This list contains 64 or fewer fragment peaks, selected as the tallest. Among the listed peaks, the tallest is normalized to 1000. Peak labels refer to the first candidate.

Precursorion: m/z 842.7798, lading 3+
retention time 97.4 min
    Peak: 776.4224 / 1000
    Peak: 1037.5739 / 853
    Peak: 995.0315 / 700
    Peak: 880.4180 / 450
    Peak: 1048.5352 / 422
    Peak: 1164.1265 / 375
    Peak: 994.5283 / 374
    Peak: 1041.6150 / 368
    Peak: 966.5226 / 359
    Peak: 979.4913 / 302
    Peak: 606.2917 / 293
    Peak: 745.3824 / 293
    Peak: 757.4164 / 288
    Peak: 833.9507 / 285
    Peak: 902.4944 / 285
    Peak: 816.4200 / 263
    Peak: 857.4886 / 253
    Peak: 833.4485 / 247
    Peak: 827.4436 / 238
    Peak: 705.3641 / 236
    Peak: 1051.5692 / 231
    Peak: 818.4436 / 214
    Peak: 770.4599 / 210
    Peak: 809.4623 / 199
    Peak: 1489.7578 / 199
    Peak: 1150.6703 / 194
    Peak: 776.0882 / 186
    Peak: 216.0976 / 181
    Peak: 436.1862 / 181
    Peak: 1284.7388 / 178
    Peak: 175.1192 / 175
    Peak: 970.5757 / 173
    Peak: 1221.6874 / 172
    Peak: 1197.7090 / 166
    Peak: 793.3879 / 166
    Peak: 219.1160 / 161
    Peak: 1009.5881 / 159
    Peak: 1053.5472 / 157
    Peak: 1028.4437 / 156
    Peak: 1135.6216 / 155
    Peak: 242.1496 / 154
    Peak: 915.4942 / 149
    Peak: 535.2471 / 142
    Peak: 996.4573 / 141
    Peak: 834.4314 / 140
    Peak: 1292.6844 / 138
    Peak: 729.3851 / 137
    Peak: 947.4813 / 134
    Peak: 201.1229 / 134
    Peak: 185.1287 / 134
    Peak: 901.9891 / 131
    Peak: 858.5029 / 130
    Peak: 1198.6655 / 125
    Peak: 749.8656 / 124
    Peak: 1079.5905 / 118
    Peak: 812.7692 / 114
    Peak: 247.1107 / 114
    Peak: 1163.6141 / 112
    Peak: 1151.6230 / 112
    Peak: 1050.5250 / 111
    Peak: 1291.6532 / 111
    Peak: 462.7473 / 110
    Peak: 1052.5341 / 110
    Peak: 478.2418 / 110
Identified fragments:
201.1229  a2
216.0976  GSA internal
436.1862  y3
462.7473  b9(2+)
606.2917  y5
705.3641  y6
745.3824  y14(2+)
818.4436  y7
827.4436  b8
947.4813  y8
1037.5739  b10
1048.5352  y9
1291.6532  y12
1292.6844  b13
1489.7578  y14
Peptide: LDGSAQRVPIPTGSVTELVAVC[Carbamidomethyl]EK
Assignment confidence: 99%
Could also be: none in contention
Mods: carbamidomethylation on C22; Elemental formula: C108H184N30O37S; Calculated monoisotopic mass: 2525.3159 Da; Mass error: +0.6 ppm; Cleavages seen: 11 of 23; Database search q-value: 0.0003; Measured neutral mass: 2525.318 Da; Order not shown by the fragments: L1-V8, P11-T12, S14-V15, A20-V21, C22-K24
Another precursor seems to contribute: AISQSGVALSPWVIQK/2 at m/z 842.48, with b2 185.1287, y6 770.4599, y7 857.4886, y8 970.5757, y9 1041.6150, y12 1284.7388

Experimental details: Enzyme used for proteolysis: trypsin.